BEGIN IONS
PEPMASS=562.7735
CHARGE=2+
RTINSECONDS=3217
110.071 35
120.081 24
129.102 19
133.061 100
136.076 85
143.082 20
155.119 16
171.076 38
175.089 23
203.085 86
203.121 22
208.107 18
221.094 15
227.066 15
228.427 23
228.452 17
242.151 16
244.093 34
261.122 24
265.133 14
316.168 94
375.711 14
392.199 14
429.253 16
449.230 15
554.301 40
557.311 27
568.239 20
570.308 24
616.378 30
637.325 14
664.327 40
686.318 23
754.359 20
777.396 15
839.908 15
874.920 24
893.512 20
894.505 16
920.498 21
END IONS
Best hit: MALLQYGSQN
ID confidence: firm
Modifications: none
Calculated mass: 1123.5332 Da
Precursor error: -0.7 ppm
Matched intensity: 48%
Cleavages seen: 7 of 9
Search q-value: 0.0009
Observed mass: 1123.532 Da
Specificity: one end was not made by the enzyme
Annotated peaks: 133.061: y1, 136.076: imm. Y, 175.089: a2, 203.085: b2, 221.094: internal YG, 242.151: internal LQ, 244.093: y2-NH3, 261.122: y2, 316.168: b3, 429.253: b4, 557.311: b5, 568.239: y5, 777.396: b7

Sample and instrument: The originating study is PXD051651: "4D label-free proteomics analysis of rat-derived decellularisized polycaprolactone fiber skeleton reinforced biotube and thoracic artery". The analysed material came from Rattus norvegicus. Decellularized scaffolds trypsin-digested; peptides separated on EASY-nLC 1000 nano-UHPLC, NSI ionization, analysed label-free (4D) on Orbitrap Exploris 480. The sample: material: decellularized polycaprolactone fiber reinforced biotube. For digestion, trypsin was used. Method used for fragmentation: HCD.